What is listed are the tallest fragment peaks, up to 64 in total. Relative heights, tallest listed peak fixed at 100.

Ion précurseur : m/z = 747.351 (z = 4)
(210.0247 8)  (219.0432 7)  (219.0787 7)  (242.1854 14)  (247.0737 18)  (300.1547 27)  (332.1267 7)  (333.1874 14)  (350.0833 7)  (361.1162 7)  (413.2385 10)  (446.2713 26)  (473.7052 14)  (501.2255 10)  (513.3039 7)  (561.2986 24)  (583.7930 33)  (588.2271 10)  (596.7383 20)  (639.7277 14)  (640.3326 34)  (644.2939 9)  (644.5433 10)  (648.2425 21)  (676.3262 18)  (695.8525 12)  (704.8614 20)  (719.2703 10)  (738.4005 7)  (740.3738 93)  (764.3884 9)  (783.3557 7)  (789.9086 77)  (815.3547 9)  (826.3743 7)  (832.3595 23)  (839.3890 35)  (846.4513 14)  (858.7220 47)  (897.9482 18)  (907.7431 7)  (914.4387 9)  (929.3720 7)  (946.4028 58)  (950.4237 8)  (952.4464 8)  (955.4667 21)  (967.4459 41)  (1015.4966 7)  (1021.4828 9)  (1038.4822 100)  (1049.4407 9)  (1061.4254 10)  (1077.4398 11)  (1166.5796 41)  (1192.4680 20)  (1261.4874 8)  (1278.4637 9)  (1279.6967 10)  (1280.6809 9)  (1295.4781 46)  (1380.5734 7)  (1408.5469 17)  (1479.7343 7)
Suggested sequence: MDNSRDLNMDCIVAEIKAQYDDIASR, probability 99%
Mods: none
Formula: C122H200N36O45S3
Theoretical neutral mass: 2985.3630 Da
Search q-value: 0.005
Measured neutral mass: 2985.375 Da
Residues whose order the peaks leave open: S4-D6, A24-R26
Assigned peaks:
y3 333.1874
y4 446.2713
y5 561.2986
y6 676.3262
y7 839.3890
y8 967.4459
y9 1038.4822
y10 1166.5796
y10 2+ 583.7930
y11 2+ 640.3326
y12 2+ 704.8614
y13 1479.7343
y13 2+ 740.3738
y14 2+ 789.9086
y15 2+ 846.4513
y16 2+ 897.9482
y17 2+ 955.4667
y25 3+ 952.4464
b2 247.0737
b3 361.1162
b6 719.2703
b7 832.3595
b8 946.4028
b8 2+ 473.7052
b9 1077.4398
b10 1192.4680
b10 2+ 596.7383
b11 1295.4781
b11 2+ 648.2425
y8-NH3 950.4237
y12-H2O 2+ 695.8525
b8-NH3 929.3720
b10-NH3 2+ 588.2271
b11-NH3 2+ 639.7277
a2 219.0787
a9 1049.4407
DC internal 219.0432
IK internal 242.1854
VAE internal 300.1547
DCI internal 332.1267
MDC internal 350.0833
IVAE internal 413.2385

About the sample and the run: The study covers Homo sapiens and Mus musculus. The proteins had been digested by trypsin. MS/MS acquired on Q Exactive.